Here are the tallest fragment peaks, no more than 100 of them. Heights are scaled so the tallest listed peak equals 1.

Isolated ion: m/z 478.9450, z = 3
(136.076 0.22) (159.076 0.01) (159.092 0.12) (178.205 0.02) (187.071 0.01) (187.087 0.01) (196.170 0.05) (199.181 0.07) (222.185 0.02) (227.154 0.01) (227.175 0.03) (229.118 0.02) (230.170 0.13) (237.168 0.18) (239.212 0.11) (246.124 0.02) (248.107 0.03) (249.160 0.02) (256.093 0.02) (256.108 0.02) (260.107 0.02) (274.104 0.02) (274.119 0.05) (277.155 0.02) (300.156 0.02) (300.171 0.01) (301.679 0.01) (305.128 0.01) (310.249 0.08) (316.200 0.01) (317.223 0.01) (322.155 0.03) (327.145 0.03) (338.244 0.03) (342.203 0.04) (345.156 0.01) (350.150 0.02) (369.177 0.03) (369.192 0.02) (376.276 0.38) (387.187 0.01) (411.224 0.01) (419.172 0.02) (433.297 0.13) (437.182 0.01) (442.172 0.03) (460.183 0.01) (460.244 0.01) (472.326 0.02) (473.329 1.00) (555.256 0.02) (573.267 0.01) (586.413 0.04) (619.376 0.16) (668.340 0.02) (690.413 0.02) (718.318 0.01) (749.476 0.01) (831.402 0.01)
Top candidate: LLDASWYLPK(tmt)
How sure: secure
PTMs: a TMT 6/10/11-plex tag on K10 | Elemental formula: C67[13C]4H108N13[15N]O17 | Monoisotopic mass: 1433.8121 Da | Mass error: +0.7 ppm | Share of listed intensity explained: 74% | Backbone bonds with an ion: 6 of 9 | Neutral mass: 1433.813 Da
Interpreted peaks: 136.076 [immonium Y]; 159.076 [internal AS]; 159.092 [immonium W]; 187.071 [internal DA]; 199.181 [a2]; 227.175 [b2]; 229.118 [internal LD]; 230.170 [cleaved tag]; 237.168 [y2 2+]; 246.124 [internal SW-CO]; 249.160 [internal YL-CO]; 256.093 [internal DAS-H2O]; 256.108 [internal SW-H2O]; 274.104 [internal DAS]; 274.119 [internal SW]; 277.155 [internal YL]; 300.156 [internal LDA]; 322.155 [internal WY-CO]; 327.145 [internal ASW-H2O]; 342.203 [b3]; 345.156 [internal ASW]; 350.150 [internal WY]; 376.276 [y1]; 387.187 [internal LDAS]; 419.172 [internal SWY-H2O]; 437.182 [internal SWY]; 460.183 [internal DASW]; 473.329 [y2]; 586.413 [y3]; 668.340 [b6-H2O]; 749.476 [y4]; 831.402 [b7-H2O]

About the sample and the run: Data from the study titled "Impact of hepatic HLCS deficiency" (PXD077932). The sample comes from Mus musculus. Sample conditions: run type: fraction series; material: liver; genotype: Hlcs floxed; time: 24 h fasted; tmt mix: eGFP-injected control and iCre-injected Hlcs liver knockout; fraction: 10. The digest was prepared with trypsin. These are HCD spectra acquired on Orbitrap Fusion Lumos.